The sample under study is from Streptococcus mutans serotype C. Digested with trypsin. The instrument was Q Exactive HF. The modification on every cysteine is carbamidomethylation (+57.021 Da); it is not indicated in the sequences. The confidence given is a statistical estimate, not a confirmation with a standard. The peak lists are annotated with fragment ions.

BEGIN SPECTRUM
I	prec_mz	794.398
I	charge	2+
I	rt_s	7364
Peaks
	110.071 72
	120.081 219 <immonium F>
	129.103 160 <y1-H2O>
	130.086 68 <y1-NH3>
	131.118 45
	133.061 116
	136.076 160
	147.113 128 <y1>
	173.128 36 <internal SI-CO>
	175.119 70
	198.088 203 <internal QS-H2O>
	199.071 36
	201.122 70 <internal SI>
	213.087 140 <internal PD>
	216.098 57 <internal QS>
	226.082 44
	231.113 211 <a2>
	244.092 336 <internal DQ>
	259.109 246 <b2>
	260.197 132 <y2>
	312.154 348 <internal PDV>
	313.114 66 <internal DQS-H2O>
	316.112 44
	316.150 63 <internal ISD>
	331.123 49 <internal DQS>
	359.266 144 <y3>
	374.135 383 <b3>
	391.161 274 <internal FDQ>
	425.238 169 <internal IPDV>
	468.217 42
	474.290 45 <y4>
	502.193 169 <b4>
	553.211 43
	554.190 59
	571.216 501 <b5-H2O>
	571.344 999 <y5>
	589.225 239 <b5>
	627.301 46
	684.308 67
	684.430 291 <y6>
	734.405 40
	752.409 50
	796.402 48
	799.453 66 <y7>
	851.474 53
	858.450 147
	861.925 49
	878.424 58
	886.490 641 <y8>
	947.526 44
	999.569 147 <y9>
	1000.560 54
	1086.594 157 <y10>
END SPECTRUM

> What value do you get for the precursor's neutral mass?
1586.781 Da. Working: subtract the proton mass 1.00728 from the m/z, then multiply by 2.

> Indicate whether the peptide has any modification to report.
Yep: cyclisation to pyroglutamate on the N-terminus.

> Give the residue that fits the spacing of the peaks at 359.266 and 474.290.
With a residue mass of 115.027, aspartate (D) matches the gap of 115.024.

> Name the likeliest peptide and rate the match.
* (-17.03)-QFDQSISDIPDVLK (0.99)

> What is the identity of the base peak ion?
At m/z 571.344 the ion is y5, which denotes the last 5 residues (PDVLK), charge 1+.

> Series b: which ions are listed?
b2, b3, b4 and b5.

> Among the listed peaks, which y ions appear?
y1, y2, y3, y4, y5, y6, y7, y8, y9 and y10.

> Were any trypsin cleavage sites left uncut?
None.